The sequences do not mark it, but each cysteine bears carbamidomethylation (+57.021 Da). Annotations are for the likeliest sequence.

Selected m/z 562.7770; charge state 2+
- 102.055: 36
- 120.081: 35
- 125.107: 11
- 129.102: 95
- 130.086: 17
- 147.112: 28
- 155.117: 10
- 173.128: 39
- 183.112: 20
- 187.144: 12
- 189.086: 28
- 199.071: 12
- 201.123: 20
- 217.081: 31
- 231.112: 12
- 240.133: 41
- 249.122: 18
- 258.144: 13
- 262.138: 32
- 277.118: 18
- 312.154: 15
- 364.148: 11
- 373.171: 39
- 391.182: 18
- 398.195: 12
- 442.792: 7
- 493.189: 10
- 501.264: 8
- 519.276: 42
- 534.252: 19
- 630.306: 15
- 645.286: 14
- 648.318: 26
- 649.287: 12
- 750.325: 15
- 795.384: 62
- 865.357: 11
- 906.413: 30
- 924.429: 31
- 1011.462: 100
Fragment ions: y1 +K at 147.11, y2 +D at 262.14, y3 +E at 391.18, y4 +K at 519.28, y5 +E at 648.32, y6 +F at 795.38, y6++ at 398.20, y7 +E at 924.43, y8 +S at 1011.46, b2 +LS at 201.12, y1-H2O at 129.10, y1-NH3 at 130.09, y3-H2O at 373.17, y4-H2O at 501.26, y5-H2O at 630.31, y7-H2O at 906.41, b2-H2O at 183.11, b3-H2O at 312.15, a2 at 173.13, internal SE-CO at 189.09, internal SE-H2O at 199.07, internal SE at 217.08, internal EK-H2O at 240.13, internal EF-CO at 249.12, internal EK at 258.14, internal EF at 277.12, internal SEF at 364.15, internal SEFE at 493.19, internal EFEK at 534.25, imm(E) at 102.06, imm(F) at 120.08
Possible identities:
* LSEFEKEDK	confident, 99%
Modifications: none | Calculated monoisotopic mass: 1123.5397 Da | Explained intensity: 90% | Cleavages seen: 8 of 8 | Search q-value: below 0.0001 | Source protein: Pyruvate, phosphate dikinase (HMPREF9195_01459, A0AA87NQM2) | Residues: 306-314 | Precursor neutral mass: 1123.539 Da

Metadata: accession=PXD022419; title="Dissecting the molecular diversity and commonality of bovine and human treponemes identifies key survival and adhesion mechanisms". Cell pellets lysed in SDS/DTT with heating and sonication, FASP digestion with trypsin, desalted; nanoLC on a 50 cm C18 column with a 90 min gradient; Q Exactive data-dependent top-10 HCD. Conditions of this sample: material: cell pellet. Digestion enzyme: trypsin. The instrument was Q Exactive.